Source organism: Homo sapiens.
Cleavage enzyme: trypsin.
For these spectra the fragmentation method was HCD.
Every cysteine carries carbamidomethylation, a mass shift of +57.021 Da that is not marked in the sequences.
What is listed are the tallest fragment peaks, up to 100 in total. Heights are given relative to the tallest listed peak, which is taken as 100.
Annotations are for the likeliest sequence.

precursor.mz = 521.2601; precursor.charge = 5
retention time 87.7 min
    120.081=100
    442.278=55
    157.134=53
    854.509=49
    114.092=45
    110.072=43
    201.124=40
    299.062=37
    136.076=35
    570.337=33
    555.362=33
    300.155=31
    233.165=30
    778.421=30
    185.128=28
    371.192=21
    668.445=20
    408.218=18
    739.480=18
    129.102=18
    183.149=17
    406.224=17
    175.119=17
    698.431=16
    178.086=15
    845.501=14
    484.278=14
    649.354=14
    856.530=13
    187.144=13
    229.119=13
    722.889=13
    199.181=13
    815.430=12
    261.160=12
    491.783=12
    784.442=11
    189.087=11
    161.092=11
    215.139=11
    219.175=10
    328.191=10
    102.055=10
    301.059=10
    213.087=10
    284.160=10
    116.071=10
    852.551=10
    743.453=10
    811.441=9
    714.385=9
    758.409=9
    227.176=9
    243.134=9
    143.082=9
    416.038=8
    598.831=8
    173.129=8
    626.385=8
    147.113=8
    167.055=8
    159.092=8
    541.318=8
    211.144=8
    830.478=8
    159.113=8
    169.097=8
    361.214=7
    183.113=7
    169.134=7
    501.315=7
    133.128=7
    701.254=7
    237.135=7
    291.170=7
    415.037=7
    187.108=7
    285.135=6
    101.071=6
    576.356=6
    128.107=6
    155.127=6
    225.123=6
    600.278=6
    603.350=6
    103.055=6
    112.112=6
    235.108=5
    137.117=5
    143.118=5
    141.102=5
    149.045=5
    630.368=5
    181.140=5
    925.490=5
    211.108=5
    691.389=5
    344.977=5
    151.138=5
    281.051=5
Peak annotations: {"101.071": "imm(Q)", "102.055": "imm(E)", "110.072": "imm(H)", "114.092": "a1", "120.081": "imm(F)", "136.076": "imm(Y)", "175.119": "y1", "300.155": "DLA internal", "328.191": "y8 3+", "361.214": "y9 3+", "491.783": "y8 2+", "541.318": "y9 2+", "570.337": "y5", "598.831": "y10 2+", "649.354": "y11 2+", "698.431": "y6", "722.889": "y12 2+", "758.409": "y13 2+", "845.501": "y7"}
Proposed peptides:
1. [Acetyl]-VNESSHYDLAFTDVHFKPGQIR, highly likely, 90%
Calculated monoisotopic mass: 2601.2612 Da
Intensity explained: 30%
Organism: Homo sapiens
Observed mass: 2601.264 Da
Order not fixed by the main ion series: V1-L9, P18-I21